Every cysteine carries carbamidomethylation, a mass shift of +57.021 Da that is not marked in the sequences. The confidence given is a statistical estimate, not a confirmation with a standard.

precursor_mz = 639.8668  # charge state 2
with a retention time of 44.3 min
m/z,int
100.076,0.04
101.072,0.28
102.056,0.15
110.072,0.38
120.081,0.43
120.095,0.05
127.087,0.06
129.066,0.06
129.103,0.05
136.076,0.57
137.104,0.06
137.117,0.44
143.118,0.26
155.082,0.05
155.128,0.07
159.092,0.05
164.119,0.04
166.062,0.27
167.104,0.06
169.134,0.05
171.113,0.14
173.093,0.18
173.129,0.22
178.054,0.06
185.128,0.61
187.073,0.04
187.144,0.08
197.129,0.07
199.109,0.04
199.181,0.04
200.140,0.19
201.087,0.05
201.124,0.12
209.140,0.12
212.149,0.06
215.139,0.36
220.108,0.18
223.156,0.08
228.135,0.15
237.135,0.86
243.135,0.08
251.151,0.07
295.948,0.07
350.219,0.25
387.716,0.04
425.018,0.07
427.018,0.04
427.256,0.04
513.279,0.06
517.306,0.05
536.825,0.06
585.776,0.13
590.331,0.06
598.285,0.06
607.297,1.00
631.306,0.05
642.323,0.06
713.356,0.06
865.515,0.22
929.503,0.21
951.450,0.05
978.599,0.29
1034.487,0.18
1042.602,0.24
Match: VHIGQVIM(ox)SIR(+10) (prob. 0.60); alternatively other (prob. 0.40)
Precursor neutral mass: 1277.719 Da
Assigned peaks: 185.128 -> y1 +R(+10) | 1042.602 -> y9 | 590.331 -> y10²⁺ +H | 237.135 -> b2 +VH | 350.219 -> b3 +I | 865.515 -> y8-CH4SO | 978.599 -> y9-CH4SO | 209.140 -> a2 | 101.072 -> imm. Q | 110.072 -> imm. H

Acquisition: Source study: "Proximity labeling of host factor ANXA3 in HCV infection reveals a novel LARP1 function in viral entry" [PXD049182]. Sample details: organism: Homo sapiens; hepatitis C virus; strain: Huh7.5; material: cell lysate streptavidin pull-down; extract: biotinylated proteins, streptavidin enrichment, in-gel trypsin digest. Proteins were cut into peptides with trypsin. Instrument: Q Exactive, HCD.